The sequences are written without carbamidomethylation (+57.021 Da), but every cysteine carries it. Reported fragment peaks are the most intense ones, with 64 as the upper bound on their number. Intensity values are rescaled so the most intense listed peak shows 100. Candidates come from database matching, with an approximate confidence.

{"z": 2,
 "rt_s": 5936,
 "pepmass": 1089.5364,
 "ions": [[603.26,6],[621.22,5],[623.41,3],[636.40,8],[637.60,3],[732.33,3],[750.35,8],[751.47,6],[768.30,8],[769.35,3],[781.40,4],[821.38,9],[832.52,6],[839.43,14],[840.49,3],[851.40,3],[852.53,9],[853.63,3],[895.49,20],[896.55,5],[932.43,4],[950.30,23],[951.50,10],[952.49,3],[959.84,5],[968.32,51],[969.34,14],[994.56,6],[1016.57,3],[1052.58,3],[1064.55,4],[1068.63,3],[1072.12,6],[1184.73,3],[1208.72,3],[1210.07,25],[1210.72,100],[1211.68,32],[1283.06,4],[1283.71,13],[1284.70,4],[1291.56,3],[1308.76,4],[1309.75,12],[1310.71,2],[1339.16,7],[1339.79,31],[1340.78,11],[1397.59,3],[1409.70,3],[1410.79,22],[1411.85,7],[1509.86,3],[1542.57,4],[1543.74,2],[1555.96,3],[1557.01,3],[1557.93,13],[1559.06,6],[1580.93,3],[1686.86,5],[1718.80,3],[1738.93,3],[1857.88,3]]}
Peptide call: MGFEASASSFFLDRGNSKVK
ID confidence: 60%
Observed mass: 2177.058 Da
Fragment assignments: b_6 (623.41); b_8 (781.40); y_9 (1016.57); y_14 (1555.96)

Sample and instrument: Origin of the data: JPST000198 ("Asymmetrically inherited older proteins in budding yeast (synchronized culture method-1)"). Source organism: Saccharomyces cerevisiae. Digestion was done with trypsin. The instrument was LTQ Orbitrap. Fragments were measured at unit resolution, so match them within 0.5 m/z.